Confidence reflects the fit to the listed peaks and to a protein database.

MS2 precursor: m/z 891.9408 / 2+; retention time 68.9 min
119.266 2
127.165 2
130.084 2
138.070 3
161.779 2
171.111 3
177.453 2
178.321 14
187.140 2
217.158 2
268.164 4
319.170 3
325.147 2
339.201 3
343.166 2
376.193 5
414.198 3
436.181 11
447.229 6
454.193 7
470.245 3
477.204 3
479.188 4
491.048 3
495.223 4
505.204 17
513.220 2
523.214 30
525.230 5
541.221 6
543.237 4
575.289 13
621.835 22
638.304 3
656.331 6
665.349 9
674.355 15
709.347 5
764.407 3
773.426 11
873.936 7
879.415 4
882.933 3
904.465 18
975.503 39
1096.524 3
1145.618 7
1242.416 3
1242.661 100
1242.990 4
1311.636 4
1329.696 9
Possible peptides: {"[-17.0265]-QSGPTSPGIAMVVQAGGSR": 0.99}
PTMs: cyclisation to pyroglutamate on the N-terminus; Theoretical neutral mass: 1781.8730 Da; Error: -3.4 ppm; Intensity explained: 74%; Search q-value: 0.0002; Observed mass: 1781.867 Da
Peak labels:
319.170: y3
376.193: y4
447.229: y5
575.289: y6
674.355: y7
773.426: y8
904.465: y9
975.503: y10
1145.618: y12
1242.661: y13
621.835: y13++
1329.696: y14
665.349: y14++
764.407: y16++
454.193: b5
541.221: b6
879.415: b10
436.181: b5-H2O
523.214: b6-H2O
882.933: parent-H2O++
171.111: int(GI)
268.164: int(PGI)
339.201: int(PGIA)
470.245: int(PGIAM)

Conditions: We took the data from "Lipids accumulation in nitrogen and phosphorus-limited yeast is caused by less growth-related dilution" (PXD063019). The study covers Yarrowia lipolytica and Rhodotorula toruloides. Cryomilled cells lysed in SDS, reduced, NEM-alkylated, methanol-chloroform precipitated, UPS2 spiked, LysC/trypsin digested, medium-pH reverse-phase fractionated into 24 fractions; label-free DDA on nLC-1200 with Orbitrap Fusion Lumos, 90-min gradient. The sample: strain: IFO0880; material: cells; method: label-free data-dependent acquisition, Orbitrap Fusion Lumos. Proteins were subjected to digestion with trypsin. The peptide ions were fragmented by HCD.